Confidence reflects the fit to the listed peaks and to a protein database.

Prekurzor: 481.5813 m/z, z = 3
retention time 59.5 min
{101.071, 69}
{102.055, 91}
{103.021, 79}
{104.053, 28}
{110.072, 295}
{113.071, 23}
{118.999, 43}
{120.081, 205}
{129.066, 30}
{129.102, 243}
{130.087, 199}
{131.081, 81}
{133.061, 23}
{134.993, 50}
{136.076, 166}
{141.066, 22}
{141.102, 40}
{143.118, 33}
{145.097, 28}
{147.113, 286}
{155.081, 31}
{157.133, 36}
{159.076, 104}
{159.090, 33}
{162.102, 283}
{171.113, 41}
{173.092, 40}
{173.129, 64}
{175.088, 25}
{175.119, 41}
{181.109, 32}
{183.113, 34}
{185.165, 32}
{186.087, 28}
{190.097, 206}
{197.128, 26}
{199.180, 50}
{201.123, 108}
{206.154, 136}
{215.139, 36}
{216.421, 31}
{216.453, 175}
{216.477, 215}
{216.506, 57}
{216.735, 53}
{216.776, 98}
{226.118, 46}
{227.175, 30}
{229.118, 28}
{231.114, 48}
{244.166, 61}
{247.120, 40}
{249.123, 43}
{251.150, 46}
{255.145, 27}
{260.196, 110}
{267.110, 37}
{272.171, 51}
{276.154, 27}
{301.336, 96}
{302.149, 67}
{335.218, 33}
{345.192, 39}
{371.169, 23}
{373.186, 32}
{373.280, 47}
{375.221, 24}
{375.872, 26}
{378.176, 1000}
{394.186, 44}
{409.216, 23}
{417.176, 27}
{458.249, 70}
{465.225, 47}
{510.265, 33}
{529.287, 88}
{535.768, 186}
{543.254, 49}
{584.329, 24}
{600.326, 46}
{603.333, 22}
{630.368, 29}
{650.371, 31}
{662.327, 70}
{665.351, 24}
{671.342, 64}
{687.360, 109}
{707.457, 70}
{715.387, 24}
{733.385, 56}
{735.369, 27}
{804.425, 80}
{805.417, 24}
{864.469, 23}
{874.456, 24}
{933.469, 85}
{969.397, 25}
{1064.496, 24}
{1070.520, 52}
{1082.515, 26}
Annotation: 147.113 -> y1, 260.196 -> y2, 373.280 -> y3, 733.385 -> y6, 804.425 -> y7, 933.469 -> y8, 1070.520 -> y9, 535.768 -> y9++, 671.342 -> y12++, 159.076 -> b2, 510.265 -> b5, 129.102 -> y1-H2O, 130.087 -> y1-NH3, 715.387 -> y6-H2O, 141.066 -> b2-H2O, 131.081 -> a2, 409.216 -> internal GTLH, 101.071 -> imm. Q, 102.055 -> imm. E, 110.072 -> imm. H
Possible peptides:
#1 TGTLHEACEQLLK (99%)
Molecular formula: C61H103N17O21S | Monoisotopic mass: 1441.7235 Da | Intensity explained: 28% | Bond coverage: 9 of 12 | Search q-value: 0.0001 | Protein: Conserved oligomeric Golgi complex subunit 3 (Cog3, Q8CI04) | Position in protein: 161-173 | Neutral mass: 1441.722 Da | Order not shown by the fragments: T3-L4, C8-Q10

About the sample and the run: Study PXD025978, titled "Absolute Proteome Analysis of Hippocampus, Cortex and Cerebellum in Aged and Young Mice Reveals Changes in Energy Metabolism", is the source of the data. The sample is from Mus musculus. Experimental condition: strain: C57BL/10J; extract: SDS lysate, MED FASP LysC and trypsin digest. Proteolysis was carried out with trypsin. The spectra come from Q Exactive HF, and fragmentation was by HCD.